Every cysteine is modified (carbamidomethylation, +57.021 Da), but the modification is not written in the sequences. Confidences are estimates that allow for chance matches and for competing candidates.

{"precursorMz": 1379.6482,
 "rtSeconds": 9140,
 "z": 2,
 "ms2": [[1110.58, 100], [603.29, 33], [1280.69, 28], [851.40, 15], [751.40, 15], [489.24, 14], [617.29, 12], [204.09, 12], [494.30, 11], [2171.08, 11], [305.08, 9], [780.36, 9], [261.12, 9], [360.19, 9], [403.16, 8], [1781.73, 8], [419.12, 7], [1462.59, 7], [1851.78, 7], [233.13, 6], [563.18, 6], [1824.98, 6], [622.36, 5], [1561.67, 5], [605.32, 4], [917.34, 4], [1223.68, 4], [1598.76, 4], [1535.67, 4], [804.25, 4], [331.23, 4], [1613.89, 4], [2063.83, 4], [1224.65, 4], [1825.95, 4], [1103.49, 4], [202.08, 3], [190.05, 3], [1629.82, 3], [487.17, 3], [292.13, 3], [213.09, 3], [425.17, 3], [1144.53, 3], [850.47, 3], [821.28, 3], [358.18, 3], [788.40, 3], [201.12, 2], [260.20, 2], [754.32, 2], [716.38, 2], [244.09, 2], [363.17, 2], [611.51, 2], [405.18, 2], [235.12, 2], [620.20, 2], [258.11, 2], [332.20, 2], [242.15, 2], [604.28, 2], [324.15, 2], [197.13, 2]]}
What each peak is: [(201.12, "TV internal"), (202.08, "b2"), (244.09, "NE internal"), (258.11, "EQ internal"), (260.20, "y2"), (261.12, "a3"), (292.13, "QY internal"), (331.23, "y3"), (360.19, "PYV internal"), (363.17, "QYA internal"), (403.16, "b4"), (419.12, "CEE internal"), (489.24, "PYVE internal"), (494.30, "y4"), (563.18, "b5"), (605.32, "y5-NH3"), (617.29, "PYVEQ internal"), (622.36, "y5"), (751.40, "y6"), (780.36, "PYVEQY internal"), (804.25, "b7-NH3"), (821.28, "b7"), (850.47, "y7"), (917.34, "b8-NH3"), (1110.58, "y9"), (1223.68, "y10"), (1280.69, "y11")]
Best hit: SNSNCEEITNETVGIPYVEQYALK
Probability correct: 0.99
Modified residues: only the fixed ones
Chemical formula: C118H184N30O44S
Calculated mass: 2757.2803 Da
Precursor mass error: +0.5 ppm
Backbone bonds with an ion: 13 of 23
From protein: Vta1 domain-containing protein (G4VTT5)
Residues: 69-92

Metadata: Species of origin: Schistosoma mansoni. Sample conditions: material: male posterior third (back end); time: adult, 45 days after mouse infection; sex: male. Cleaved with trypsin.